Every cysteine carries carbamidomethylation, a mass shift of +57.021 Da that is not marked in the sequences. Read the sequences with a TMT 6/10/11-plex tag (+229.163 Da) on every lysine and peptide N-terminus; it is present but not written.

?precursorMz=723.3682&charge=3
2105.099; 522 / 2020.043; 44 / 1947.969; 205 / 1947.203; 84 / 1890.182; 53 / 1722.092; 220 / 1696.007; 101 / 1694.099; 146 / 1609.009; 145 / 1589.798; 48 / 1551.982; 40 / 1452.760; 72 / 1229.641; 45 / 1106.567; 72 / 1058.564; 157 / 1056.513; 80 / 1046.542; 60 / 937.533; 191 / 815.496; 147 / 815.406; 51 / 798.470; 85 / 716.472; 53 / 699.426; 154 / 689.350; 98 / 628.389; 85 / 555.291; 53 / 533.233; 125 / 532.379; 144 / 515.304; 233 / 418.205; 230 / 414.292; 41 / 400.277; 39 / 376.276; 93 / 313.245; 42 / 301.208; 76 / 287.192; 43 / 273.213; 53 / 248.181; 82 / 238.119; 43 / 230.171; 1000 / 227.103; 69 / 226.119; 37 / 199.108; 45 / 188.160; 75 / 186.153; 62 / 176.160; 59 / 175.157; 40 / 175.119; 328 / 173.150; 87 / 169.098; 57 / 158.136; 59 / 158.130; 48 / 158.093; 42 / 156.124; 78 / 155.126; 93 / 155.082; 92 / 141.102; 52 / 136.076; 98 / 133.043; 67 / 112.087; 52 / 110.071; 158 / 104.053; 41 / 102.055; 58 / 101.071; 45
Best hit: GLDIAM[Oxidation]TDMCPGEKR
Posterior probability: 55%
Lower-ranked matches: GLDIAMTDM[Oxidation]CPGEKR 40%
Too few site-determining ions to place the modification firmly.
Organism: Homo sapiens
Peaks accounted for (best match):
102.055,immonium E
104.053,immonium M
112.087,immonium R-NH3
133.043,immonium C(cam)
158.093,y1-NH3
175.119,y1
230.171,cleaved tag
287.192,b1
400.277,b2
515.304,b3
532.379,y2
628.389,b4
699.426,b5
798.470,y5-NH3
815.496,y5
1106.567,y7
1589.798,y12-CH4SO

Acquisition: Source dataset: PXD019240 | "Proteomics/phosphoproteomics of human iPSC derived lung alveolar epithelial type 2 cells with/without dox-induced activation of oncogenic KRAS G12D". The sample derives from Homo sapiens. Recorded for this sample: strain: iPSC line with NKX2-1 GFP and SFTPC tdTomato reporters; material: iPSC-derived alveolar epithelial type 2 cells; genotype: doxycycline-inducible KRAS G12D in AAVS1; extract: whole proteome; tmt mix: doxycycline vs vehicle. Proteolysis: trypsin. Instrument for these spectra: Q Exactive HF-X. The software merged each recognised isotope cluster into one peak at charge 1.